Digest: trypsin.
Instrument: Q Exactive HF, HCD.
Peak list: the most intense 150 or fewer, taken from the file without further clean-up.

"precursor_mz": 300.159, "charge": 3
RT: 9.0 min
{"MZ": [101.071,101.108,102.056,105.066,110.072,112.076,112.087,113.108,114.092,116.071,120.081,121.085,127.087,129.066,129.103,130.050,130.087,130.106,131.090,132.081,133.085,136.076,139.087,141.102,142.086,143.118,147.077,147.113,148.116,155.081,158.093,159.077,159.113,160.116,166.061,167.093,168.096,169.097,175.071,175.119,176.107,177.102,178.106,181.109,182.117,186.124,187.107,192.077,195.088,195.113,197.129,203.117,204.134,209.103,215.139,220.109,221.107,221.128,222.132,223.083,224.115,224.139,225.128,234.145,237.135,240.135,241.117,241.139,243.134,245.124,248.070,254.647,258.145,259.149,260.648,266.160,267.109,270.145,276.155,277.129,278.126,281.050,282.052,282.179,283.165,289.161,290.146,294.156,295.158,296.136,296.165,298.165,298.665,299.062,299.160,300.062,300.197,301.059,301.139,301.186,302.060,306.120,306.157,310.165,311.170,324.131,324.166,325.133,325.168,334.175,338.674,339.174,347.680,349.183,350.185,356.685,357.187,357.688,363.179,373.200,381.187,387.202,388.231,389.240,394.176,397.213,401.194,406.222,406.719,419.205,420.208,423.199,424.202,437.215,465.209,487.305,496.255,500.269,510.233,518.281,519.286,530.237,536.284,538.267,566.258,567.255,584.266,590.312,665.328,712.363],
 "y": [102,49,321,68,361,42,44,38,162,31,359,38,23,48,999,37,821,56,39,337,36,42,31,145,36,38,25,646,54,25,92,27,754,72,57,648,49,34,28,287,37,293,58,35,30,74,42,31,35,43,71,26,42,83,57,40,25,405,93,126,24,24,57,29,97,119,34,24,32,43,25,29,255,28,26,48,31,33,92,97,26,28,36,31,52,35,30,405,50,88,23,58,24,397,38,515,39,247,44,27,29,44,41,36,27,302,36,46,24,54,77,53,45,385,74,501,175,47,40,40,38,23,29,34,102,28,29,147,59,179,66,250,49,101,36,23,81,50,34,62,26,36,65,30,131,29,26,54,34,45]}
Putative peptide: SVH[+57.0215]ELEK (confidence 0.90)
Elemental formula: C38H63N11O14
Calculated monoisotopic mass: 897.4556 Da
Cleavages seen: 6 of 6
Source protein: Myosin-9 (PAL_GLEAN10015410, L5KG11)
Location: 1540-1546
Taxon: Pteropus alecto
Fragment assignments:
147.113 y1 +K
276.155 y2 +E
389.240 y3 +L
518.281 y4 +E
712.363 y5 +H[+57.0215]
356.685 y5++
406.222 y6++ +V
187.107 b2 +SV
381.187 b3 +H[+57.0215]
510.233 b4 +E
129.103 y1-H2O
130.087 y1-NH3
258.145 y2-H2O
500.269 y4-H2O
347.680 y5-H2O++
397.213 y6-H2O++
363.179 b3-H2O
159.113 a2
294.156 precursor-H2O+++
419.205 int. H[+57.0215]EL-H2O
423.199 int. VH[+57.0215]E
437.215 int. H[+57.0215]EL
536.284 int. VH[+57.0215]EL
566.258 int. H[+57.0215]ELE
101.108 immonium K
102.056 immonium E
110.072 immonium H
130.106 y1-H2O isotope
131.090 y1-NH3 isotope
148.116 y1 isotope
160.116 a2 isotope
259.149 y2-H2O isotope
357.187 y5++ isotope
357.688 y5++ 2nd isotope
420.208 int. H[+57.0215]EL-H2O isotope
424.202 int. VH[+57.0215]E isotope
519.286 y4 isotope